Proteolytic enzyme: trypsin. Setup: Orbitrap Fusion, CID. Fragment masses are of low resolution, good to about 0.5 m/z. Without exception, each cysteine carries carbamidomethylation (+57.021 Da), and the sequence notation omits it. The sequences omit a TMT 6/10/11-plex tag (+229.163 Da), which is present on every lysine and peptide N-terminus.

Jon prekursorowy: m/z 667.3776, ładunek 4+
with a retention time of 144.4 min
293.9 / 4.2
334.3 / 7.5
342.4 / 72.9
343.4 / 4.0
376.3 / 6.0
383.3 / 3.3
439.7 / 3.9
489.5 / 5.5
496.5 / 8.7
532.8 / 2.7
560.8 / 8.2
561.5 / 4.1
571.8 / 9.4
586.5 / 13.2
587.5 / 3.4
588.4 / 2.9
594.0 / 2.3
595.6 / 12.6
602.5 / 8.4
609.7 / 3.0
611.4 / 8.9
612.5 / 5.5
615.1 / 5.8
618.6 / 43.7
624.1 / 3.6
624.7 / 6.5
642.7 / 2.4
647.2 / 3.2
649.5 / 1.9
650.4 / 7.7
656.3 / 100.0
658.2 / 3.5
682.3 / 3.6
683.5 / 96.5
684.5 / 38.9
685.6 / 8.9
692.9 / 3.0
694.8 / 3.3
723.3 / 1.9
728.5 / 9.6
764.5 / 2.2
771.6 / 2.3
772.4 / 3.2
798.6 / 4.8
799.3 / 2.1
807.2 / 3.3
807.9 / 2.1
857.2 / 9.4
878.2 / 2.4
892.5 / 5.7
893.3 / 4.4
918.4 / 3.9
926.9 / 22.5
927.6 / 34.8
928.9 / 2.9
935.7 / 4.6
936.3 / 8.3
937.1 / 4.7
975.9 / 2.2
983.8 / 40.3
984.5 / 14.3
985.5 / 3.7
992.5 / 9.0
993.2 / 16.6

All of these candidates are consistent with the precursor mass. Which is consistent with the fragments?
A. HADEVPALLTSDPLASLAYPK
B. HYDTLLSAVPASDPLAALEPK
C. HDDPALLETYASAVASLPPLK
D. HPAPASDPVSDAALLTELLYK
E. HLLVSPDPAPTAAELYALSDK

C. Matches (b and y ions) = 7 for A, 4 for B, 22 for C, 6 for D and 3 for E.

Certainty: 99%
Annotated peaks: y1 = 376.3; y2 = 489.5; y3 = 586.5; y4 = 683.5; y4++ = 342.4; b7++ = 496.5; b8++ = 560.8; b9++ = 611.4; b10++ = 692.9; b11++ = 728.5; b14++ = 857.2; b15++ = 892.5; b16++ = 936.3; b17++ = 992.5; b16-H2O++ = 926.9; b17-H2O++ = 983.8; y3 iso1 = 587.5; y4 iso1 = 684.5